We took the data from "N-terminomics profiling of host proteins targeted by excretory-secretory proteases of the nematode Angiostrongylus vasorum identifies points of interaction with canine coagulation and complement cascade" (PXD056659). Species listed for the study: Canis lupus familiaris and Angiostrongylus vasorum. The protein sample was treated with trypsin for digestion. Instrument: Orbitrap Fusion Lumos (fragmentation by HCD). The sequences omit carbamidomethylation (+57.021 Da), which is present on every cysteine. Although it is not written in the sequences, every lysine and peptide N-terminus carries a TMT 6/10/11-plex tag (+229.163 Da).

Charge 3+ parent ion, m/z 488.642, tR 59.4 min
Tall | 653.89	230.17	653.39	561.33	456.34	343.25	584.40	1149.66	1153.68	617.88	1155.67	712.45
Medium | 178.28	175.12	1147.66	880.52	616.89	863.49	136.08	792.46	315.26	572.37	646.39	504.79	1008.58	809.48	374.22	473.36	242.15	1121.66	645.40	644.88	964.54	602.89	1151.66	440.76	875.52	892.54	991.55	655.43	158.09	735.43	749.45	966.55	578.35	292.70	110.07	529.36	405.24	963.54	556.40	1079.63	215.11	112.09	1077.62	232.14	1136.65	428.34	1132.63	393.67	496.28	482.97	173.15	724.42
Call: LLQAGYKGR (prob. 99%)
Mods: only the fixed ones | Elemental formula: C61[13C]8H116N16[15N]2O16 | Calculated mass: 1462.9026 Da | Matched intensity: 54% | Bonds covered: 8 of 8 | Source protein: Prothrombin (F2, A0A8C0SEK6) | Residues: 506-514 | Observed mass: 1462.904 Da | Residues the ladder does not order: none
Interpreted peaks: [(175.12, "y1 +R"), (232.14, "y2 +G"), (809.48, "y5 +GYK"), (405.24, "y5 2+"), (880.52, "y6 +A"), (440.76, "y6 2+"), (1008.58, "y7 +Q"), (504.79, "y7 2+"), (1121.66, "y8 +L"), (561.33, "y8 2+"), (343.25, "b1 +L"), (456.34, "b2 +L"), (584.40, "b3 +Q"), (655.43, "b4 +A"), (712.45, "b5 +G"), (875.52, "b6 +Y"), (616.89, "b7 2+ +K"), (645.40, "b8 2+ +G"), (158.09, "y1-NH3"), (215.11, "y2-NH3"), (572.37, "y3-NH3"), (735.43, "y4-NH3"), (792.46, "y5-NH3"), (863.49, "y6-NH3"), (991.55, "y7-NH3"), (496.28, "y7-NH3 2+"), (315.26, "a1"), (428.34, "a2"), (556.40, "a3"), (482.97, "p-NH3 3+"), (242.15, "internal LQ"), (578.35, "internal GYK"), (112.09, "imm R-NH3"), (136.08, "imm Y"), (230.17, "cleaved tag")]